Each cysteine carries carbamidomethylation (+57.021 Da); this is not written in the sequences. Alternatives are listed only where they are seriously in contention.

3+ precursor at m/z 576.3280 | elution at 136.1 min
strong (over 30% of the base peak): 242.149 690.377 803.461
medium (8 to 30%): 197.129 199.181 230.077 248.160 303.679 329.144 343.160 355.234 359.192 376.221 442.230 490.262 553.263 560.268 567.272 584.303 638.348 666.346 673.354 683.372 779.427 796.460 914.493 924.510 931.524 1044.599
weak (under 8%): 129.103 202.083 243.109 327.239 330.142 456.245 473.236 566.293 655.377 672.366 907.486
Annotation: {"y2": 248.160, "y3": 376.221, "y4": 490.262, "y6": 690.377, "y7": 803.461, "y8": 931.524, "y9": 1044.599, "b3": 242.149, "b4": 355.234, "b6": 584.303, "b7": 683.372, "b8": 796.460, "b9": 924.510, "y1-18": 129.103, "y3-17": 359.192, "y4-17": 473.236, "y5-17": 560.268, "y6-18": 672.366, "y6-17": 673.354, "y8-17": 914.493, "b6-18": 566.293, "b6-17": 567.272, "b7-17": 666.346, "b8-17": 779.427, "b9-17": 907.486, "a4": 327.239, "a7": 655.377, "int SN": 202.083, "int ND": 230.077, "int NQ": 243.109, "int NDV": 329.144, "int SNQ": 330.142, "int LND": 343.160, "int LNDV": 442.230, "int LLND": 456.245}
Likeliest peptide: AGLLNDVLQILSNQTK
Match confidence: firm
Competing matches: -
Theoretical neutral mass: 1725.9625 Da | Error: -0.2 ppm | Share of listed intensity explained: 91% | Taxon: Streptococcus mutans | Observed mass: 1725.962 Da | Residues whose order the peaks leave open: A1-L3, N5-D6, L11-S12, T15-K16

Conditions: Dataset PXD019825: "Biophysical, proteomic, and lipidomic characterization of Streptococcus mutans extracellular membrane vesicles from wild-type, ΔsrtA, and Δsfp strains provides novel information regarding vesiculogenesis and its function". Organism: Streptococcus mutans serotype C. Experimental condition: material: cytoplasmic membrane; medium: Terleckyj defined medium; genotype: wild type. The sample was digested using trypsin. The instrument was Q Exactive HF.